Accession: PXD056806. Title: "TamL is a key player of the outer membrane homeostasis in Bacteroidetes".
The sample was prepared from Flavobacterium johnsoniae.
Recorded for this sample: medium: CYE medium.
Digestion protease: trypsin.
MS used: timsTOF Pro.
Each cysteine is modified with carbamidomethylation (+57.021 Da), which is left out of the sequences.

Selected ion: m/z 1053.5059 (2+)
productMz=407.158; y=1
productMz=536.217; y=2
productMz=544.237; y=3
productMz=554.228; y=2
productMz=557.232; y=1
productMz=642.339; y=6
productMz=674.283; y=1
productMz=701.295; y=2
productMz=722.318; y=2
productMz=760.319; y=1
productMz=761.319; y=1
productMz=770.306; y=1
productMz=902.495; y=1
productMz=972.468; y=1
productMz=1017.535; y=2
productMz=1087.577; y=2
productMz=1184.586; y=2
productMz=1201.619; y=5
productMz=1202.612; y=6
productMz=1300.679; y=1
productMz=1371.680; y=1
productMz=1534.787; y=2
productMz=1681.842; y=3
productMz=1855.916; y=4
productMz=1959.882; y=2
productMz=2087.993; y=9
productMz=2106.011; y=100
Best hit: YSSSFFSVNANLFHMNLK (confident)
Modified residues: none | Elemental formula: C97H140N24O27S | Precursor error: -3.2 ppm | Residues the ladder does not order: Y1-S2, F6-S7, A10-N11, L12-F13, H14-L17
Peak annotations: 407.158 = b4-H2O, 554.228 = b5-H2O, 642.339 = y5, 701.295 = b6-H2O, 902.495 = y7, 1087.577 = y9, 1184.586 = y10-NH3, 1201.619 = y10, 1202.612 = y10 isotope, 1300.679 = y11, 1534.787 = y13, 1681.842 = y14, 1855.916 = y16, 1959.882 = b17, 2106.011 = parent